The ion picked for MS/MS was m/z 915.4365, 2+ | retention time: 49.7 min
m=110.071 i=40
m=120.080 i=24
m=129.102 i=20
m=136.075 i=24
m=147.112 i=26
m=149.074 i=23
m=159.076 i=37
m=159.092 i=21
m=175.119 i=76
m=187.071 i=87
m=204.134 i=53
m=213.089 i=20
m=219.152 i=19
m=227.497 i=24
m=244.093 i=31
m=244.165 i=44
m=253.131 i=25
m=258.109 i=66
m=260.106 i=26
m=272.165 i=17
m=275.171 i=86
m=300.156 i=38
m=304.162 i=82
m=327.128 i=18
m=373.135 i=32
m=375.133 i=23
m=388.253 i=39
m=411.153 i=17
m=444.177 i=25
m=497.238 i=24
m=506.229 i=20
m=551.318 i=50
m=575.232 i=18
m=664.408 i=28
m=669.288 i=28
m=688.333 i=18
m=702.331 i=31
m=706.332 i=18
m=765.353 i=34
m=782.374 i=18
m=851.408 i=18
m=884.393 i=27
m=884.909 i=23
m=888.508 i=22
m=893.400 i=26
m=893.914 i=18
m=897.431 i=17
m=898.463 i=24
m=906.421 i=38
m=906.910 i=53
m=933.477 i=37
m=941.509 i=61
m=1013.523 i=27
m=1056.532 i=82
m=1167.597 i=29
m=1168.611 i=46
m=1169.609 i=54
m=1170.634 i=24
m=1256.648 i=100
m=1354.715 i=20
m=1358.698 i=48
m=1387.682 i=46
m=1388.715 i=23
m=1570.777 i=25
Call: MQDTSVSFGYQLDLPK at M+1 (0.35); else MQDTSVSFGYQ(deam)LDLPK (0.10)
Peak annotations (top candidate):
m=110.071 i=40 "?"
m=120.080 i=24 "immonium F"
m=129.102 i=20 "y1-H2O"
m=136.075 i=24 "immonium Y"
m=147.112 i=26 "y1"
m=149.074 i=23 "?"
m=159.076 i=37 "?"
m=159.092 i=21 "?"
m=175.119 i=76 "?"
m=187.071 i=87 "?"
m=204.134 i=53 "?"
m=213.089 i=20 "?"
m=219.152 i=19 "?"
m=227.497 i=24 "?"
m=244.093 i=31 "?"
m=244.165 i=44 "y2"
m=253.131 i=25 "?"
m=258.109 i=66 "?"
m=260.106 i=26 "b2"
m=272.165 i=17 "?"
m=275.171 i=86 "?"
m=300.156 i=38 "?"
m=304.162 i=82 "?"
m=327.128 i=18 "?"
m=373.135 i=32 "?"
m=375.133 i=23 "b3"
m=388.253 i=39 "?"
m=411.153 i=17 "?"
m=444.177 i=25 "?"
m=497.238 i=24 "?"
m=506.229 i=20 "?"
m=551.318 i=50 "?"
m=575.232 i=18 "?"
m=664.408 i=28 "?"
m=669.288 i=28 "?"
m=688.333 i=18 "?"
m=702.331 i=31 "?"
m=706.332 i=18 "?"
m=765.353 i=34 "?"
m=782.374 i=18 "?"
m=851.408 i=18 "?"
m=884.393 i=27 "?"
m=884.909 i=23 "?"
m=888.508 i=22 "?"
m=893.400 i=26 "?"
m=893.914 i=18 "?"
m=897.431 i=17 "?"
m=898.463 i=24 "?"
m=906.421 i=38 "precursor-NH3²⁺"
m=906.910 i=53 "?"
m=933.477 i=37 "?"
m=941.509 i=61 "?"
m=1013.523 i=27 "?"
m=1056.532 i=82 "?"
m=1167.597 i=29 "y10"
m=1168.611 i=46 "?"
m=1169.609 i=54 "?"
m=1170.634 i=24 "?"
m=1256.648 i=100 "?"
m=1354.715 i=20 "?"
m=1358.698 i=48 "?"
m=1387.682 i=46 "?"
m=1388.715 i=23 "?"
m=1570.777 i=25 "?"

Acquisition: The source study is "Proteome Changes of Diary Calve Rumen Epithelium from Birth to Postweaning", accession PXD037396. Species of origin: Bos taurus. Sample conditions: strain: Holstein; material: rumen epithelium. For digestion, trypsin was used. Recorded with HCD fragmentation (instrument: Q Exactive HF).